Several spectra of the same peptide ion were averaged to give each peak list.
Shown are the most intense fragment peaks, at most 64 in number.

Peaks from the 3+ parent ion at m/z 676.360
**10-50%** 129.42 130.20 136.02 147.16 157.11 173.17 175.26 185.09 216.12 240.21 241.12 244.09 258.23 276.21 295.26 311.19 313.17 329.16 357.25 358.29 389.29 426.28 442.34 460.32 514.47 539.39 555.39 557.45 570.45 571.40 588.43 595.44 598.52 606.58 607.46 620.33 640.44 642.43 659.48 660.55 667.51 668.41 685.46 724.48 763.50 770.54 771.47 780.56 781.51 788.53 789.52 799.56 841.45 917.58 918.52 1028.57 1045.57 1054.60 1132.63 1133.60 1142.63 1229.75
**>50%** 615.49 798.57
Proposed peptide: KLDQLSIPSQEEAQAIEK
How sure: 99%
Other candidates: -
Chemical formula: C87H147N23O32; Explained intensity: 62%; Backbone bonds with an ion: 14 of 17
Marked peaks:
m/z 147.16: y1
m/z 276.21: y2
m/z 389.29: y3
m/z 460.32: y4
m/z 588.43: y5
m/z 659.48: y6
m/z 788.53: y7
m/z 917.58: y8
m/z 1045.57: y9
m/z 1132.63: y10
m/z 1229.75: y11
m/z 615.49: y11++
m/z 357.25: b3
m/z 598.52: b5
m/z 685.46: b6
m/z 798.57: b7
m/z 620.33: b11++
m/z 258.23: y2-H2O
m/z 442.34: y4-H2O
m/z 571.40: y5-NH3
m/z 642.43: y6-NH3
m/z 1028.57: y9-NH3
m/z 514.47: y9-H2O++
m/z 667.51: b6-H2O
m/z 780.56: b7-H2O
m/z 570.45: y5-H2O or a5
m/z 770.54: a7 or y7-H2O
m/z 660.55: y6 M+1
m/z 789.52: y7 M+1
m/z 799.56: b7 M+1
m/z 918.52: y8 M+1
m/z 1133.60: y10 M+1

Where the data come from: The sample is from Zea mays. The data were collected using HCD fragmentation. Fragment m/z values are accurate only to about 0.5.